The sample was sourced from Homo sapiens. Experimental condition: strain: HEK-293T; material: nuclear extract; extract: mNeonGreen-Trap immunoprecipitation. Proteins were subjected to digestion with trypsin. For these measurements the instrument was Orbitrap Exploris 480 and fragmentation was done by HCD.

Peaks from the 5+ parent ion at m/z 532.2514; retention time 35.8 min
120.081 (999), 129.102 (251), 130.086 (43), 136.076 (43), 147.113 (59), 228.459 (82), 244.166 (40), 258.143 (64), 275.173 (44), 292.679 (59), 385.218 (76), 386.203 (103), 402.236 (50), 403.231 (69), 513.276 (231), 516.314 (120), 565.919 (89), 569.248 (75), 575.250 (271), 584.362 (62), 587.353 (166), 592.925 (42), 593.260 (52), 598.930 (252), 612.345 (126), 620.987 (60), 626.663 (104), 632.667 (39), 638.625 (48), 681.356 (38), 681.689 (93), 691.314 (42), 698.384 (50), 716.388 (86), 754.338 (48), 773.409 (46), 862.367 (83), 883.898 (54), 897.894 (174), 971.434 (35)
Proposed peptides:
  SDSHGPKEDGGFRHSEAFEALQQK (90%)
Chemical formula: C113H169N35O40
Theoretical neutral mass: 2656.2266 Da
Share of listed intensity explained: 68%
Bonds covered: 9 of 23
From protein: Cytoskeleton-associated protein 4 (CKAP4, Q07065)
Protein positions: 382-405
Taxon: Homo sapiens
Measured neutral mass: 2656.221 Da
Order taken from the database: S1-H14, S15-E16
Peak assignments:
120.081,imm. F
575.250,b16+++
598.930,b17+++
129.102,y1-H2O
897.894,b17++
587.353,y5
516.314,y4
386.203,y3-NH3
716.388,y6
862.367,b16++
385.218,y3-H2O
403.231,y3
258.143,y2-NH3
147.113,y1
698.384,y6-H2O
754.338,b14++
275.173,y2
130.086,y1-NH3
691.314,b7-H2O
971.434,b18++